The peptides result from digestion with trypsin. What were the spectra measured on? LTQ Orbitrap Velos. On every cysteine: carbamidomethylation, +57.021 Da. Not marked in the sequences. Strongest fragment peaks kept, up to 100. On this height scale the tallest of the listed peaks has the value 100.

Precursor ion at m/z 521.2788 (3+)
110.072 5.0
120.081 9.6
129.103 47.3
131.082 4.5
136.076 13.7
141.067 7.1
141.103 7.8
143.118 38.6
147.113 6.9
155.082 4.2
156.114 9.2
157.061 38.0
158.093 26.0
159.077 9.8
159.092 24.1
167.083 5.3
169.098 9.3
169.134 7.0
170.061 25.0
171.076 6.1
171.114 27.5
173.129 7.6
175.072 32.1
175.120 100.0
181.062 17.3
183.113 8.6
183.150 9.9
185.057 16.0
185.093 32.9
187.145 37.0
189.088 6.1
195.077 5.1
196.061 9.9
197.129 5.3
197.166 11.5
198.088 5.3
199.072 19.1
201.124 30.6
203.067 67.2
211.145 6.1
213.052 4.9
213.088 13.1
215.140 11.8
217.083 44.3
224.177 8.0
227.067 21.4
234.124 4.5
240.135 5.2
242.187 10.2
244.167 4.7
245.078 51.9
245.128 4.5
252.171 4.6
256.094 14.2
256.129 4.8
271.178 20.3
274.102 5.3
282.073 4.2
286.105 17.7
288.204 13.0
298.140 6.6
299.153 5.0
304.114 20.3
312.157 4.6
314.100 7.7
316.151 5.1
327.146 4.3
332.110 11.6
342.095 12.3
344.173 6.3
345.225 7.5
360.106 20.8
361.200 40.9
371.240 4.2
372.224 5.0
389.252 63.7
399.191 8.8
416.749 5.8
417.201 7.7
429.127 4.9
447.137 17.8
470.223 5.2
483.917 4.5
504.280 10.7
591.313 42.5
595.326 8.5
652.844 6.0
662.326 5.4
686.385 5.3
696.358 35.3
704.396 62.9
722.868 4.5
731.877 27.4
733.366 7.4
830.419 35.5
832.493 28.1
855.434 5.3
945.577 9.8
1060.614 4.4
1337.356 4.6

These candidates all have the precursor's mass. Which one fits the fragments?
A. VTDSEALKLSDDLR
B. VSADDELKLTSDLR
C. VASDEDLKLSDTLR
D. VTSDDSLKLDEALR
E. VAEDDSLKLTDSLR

Answer: C (VASDEDLKLSDTLR).

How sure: secure, 99%
Identified fragments:
| m/z | ion |
|---|---|
| 143.118 | a2 |
| 158.093 | y1-NH3 |
| 171.114 | b2 |
| 175.120 | y1 |
| 240.135 | b3-H2O |
| 271.178 | y2-NH3 |
| 286.105 | int SDT-H2O |
| 288.204 | y2 |
| 298.140 | int LSD-H2O |
| 304.114 | int SDT |
| 314.100 | int SDE-H2O |
| 316.151 | int LSD |
| 332.110 | int SDE |
| 342.095 | int DED-H2O |
| 360.106 | int DED |
| 371.240 | y3-H2O |
| 372.224 | y3-NH3 |
| 389.252 | y3 |
| 416.749 | y7^2 |
| 417.201 | int LSDT |
| 447.137 | int SDED |
| 504.280 | y4 |
| 591.313 | y5 |
| 595.326 | y10^2 |
| 652.844 | y11^2 |
| 686.385 | y6-H2O |
| 696.358 | y12^2 |
| 704.396 | y6 |
| 722.868 | y13-H2O^2 |
| 731.877 | y13^2 |
| 832.493 | y7 |
| 945.577 | y8 |
| 1060.614 | y9 |